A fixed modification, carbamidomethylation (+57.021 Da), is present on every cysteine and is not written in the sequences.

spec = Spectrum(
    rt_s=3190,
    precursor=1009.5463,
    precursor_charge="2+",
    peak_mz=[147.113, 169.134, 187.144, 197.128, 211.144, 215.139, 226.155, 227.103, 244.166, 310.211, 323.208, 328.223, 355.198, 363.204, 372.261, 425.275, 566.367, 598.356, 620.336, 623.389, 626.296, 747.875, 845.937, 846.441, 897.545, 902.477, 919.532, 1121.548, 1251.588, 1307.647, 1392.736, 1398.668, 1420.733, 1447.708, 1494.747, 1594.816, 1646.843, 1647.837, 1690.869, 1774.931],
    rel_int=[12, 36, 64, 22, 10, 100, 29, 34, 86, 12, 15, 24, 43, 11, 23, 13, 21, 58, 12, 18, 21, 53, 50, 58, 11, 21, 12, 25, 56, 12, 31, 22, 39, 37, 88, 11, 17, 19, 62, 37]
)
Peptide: TLLPVPSFEDVSIPEKPK plus a sodium ion in place of a proton (+21.982 Da), site not determined - 0.90
From protein: Large ribosomal subunit protein uL16m (MRPL16, Q9NX20)
Protein's organism: Homo sapiens
Marked peaks: {"b2": 215.139, "y13": 1494.747, "y2": 244.166, "a2": 187.144, "y15": 1690.869, "y5": 598.356, "y15^2+ 13C": 846.441, "y13^2+": 747.875, "y15^2+": 845.937, "int. PEK": 355.198, "b13": 1420.733, "b16": 1774.931, "int. PE": 227.103, "a13": 1392.736, "y2-H2O": 226.155, "b10": 1121.548, "b3": 328.223, "y3": 372.261, "b2-H2O": 197.128, "y16^2+": 902.477, "b15 13C": 1647.837, "b15": 1646.843, "b4": 425.275, "b12": 1307.647, "y1": 147.113, "b3-H2O": 310.211, "y8": 897.545, "int. LP": 211.144}

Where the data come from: The sample analysed here came from Homo sapiens. Enzymatic digestion was performed using trypsin. Note that the data were acquired on Q Exactive HF with HCD fragmentation.